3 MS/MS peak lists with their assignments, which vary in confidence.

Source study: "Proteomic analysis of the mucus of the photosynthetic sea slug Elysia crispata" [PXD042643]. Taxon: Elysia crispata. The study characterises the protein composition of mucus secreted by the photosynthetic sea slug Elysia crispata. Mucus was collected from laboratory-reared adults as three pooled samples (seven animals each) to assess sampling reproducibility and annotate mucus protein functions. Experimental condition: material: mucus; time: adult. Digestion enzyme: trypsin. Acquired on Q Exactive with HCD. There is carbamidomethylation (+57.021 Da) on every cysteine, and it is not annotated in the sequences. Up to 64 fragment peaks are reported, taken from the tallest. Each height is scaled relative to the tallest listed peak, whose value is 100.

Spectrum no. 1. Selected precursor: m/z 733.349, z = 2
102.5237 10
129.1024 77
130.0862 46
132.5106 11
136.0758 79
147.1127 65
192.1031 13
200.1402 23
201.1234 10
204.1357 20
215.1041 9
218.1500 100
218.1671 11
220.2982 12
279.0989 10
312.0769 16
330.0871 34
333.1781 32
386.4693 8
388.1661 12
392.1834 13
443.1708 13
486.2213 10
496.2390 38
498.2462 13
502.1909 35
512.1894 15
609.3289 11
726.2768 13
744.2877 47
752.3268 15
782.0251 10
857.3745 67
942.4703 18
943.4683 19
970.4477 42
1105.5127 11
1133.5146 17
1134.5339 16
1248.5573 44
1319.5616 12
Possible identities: {"DRDN[+0.9840]NQLIYDAK": "90%"}
Monoisotopic mass: 1464.6845 Da
Share of listed intensity explained: 72%
Bond coverage: 7 of 11
Peak identities:
- 218.15: y2
- 136.08: imm. Y
- 129.10: y1-H2O
- 857.37: b7
- 147.11: y1
- 744.29: b6
- 130.09: y1-NH3
- 1248.56: b10
- 970.45: b8
- 496.24: y4
- 502.19: b4
- 333.18: y3
- 200.14: y2-H2O
- 1133.51: b9
- 726.28: b6-H2O
- 392.18: int IYD
- 1319.56: b11
- 609.33: y5
- 279.10: int YD
- 201.12: y2-NH3

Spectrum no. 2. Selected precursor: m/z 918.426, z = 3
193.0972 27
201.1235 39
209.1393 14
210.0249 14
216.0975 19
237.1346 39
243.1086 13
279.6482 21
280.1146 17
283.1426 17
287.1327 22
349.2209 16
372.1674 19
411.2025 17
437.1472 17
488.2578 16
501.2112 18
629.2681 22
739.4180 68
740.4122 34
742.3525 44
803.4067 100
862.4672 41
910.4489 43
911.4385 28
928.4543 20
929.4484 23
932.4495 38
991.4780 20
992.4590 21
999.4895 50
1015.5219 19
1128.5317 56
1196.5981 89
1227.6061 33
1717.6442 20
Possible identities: {"AYHEQLSVAEVTNACFEPANQM[+15.9949]VK with an M+1 precursor": "40%", "AYHEQLSVAEVTN[+0.9840]ACFEPANQM[+15.9949]VK": "20%", "AYHEQLSVAEITTACFEPANQM[+15.9949]VK": "20%", "AYHEQLSVAEVTNACFEP[+15.9949]ANQMVK with an M+1 precursor": "10%"}
Peak identities under the best match:
- 803.41: y7
- 1128.53: b10
- 999.49: b9
- 742.35: b6
- 910.45: b8-H2O
- 201.12: int LS
- 932.45: y8
- 1227.61: b11
- 629.27: b5
- 287.13: int TNA
- 928.45: b8
- 1015.52: y9-CH4SO
- 216.10: int TN
- 372.17: b3
- 501.21: b4
- 437.15: int CFE
- 283.14: int PAN
- 243.11: int NQ

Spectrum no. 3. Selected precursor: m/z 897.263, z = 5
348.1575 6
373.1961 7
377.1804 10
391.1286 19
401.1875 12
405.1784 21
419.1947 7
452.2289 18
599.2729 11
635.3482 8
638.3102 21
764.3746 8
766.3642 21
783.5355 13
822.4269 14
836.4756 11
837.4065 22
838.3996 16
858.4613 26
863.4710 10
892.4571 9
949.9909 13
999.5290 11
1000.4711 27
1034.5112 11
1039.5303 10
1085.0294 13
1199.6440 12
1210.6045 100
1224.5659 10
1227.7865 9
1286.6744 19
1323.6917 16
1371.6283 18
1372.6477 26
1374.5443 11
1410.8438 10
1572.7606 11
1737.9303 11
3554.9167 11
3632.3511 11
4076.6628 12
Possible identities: {"ADAFLGSDYNLKHEGASLPVTILGIDETTKLPIYAQWNYR with an M+2 precursor": "45%", "ADAFLGSDYN[+0.9840]LKHEGASLPVTILGIDETTKLPIYAQWNYR with an M+1 precursor": "15%", "other": "40%"}
Peak identities under the best match:
- 1210.60: y9
- 1000.47: y7
- 837.41: y6
- 766.36: y5
- 638.31: y4
- 405.18: b4
- 452.23: y3
- 1323.69: y10
- 1085.03: b21-H2O 2+
- 1034.51: b20-H2O 2+